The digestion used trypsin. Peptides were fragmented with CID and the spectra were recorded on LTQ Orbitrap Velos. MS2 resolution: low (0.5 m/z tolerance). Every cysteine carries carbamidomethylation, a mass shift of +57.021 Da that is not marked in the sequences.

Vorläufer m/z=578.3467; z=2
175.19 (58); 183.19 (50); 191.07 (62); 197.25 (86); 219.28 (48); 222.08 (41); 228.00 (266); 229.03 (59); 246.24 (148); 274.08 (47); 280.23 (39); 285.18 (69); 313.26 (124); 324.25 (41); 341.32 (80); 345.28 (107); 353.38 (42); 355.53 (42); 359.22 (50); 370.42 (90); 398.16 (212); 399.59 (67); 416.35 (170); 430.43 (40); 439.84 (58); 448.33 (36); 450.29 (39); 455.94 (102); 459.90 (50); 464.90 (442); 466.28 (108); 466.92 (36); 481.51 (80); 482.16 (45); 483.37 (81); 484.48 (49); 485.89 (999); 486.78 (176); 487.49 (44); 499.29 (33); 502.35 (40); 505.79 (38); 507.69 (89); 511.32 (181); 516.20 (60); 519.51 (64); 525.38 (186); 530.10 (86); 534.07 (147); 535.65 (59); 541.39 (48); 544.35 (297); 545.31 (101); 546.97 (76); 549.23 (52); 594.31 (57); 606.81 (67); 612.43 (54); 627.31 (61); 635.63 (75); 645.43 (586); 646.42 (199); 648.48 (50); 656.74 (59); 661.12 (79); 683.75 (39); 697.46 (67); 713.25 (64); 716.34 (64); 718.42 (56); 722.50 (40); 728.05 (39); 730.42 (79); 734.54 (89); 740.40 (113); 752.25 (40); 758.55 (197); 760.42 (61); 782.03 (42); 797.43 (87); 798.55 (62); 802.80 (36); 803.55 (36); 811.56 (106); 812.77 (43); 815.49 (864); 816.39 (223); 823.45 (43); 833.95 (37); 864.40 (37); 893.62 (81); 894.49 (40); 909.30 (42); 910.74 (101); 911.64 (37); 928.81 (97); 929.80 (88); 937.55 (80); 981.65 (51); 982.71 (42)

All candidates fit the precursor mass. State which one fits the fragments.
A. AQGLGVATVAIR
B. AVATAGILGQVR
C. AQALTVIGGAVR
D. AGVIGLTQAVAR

Option D, AGVIGLTQAVAR.

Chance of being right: 99%
Peaks accounted for: 815.49 y8, 645.43 y6, 464.90 y9^2+, 544.35 y5, 816.39 y8 M+1, 398.16 b5, 646.42 y6 M+1, 758.55 y7, 511.32 b6, 416.35 y4, 246.24 y2, 534.07 y11-H2O^2+, 313.26 a4, 740.40 b8, 345.28 y3, 811.56 b9, 545.31 y5 M+1, 893.62 b10-NH3, 483.37 a6, 341.32 b4, 175.19 y1, 612.43 b7, 981.65 b11, 722.50 b8-H2O, 894.49 b10-NH3 M+1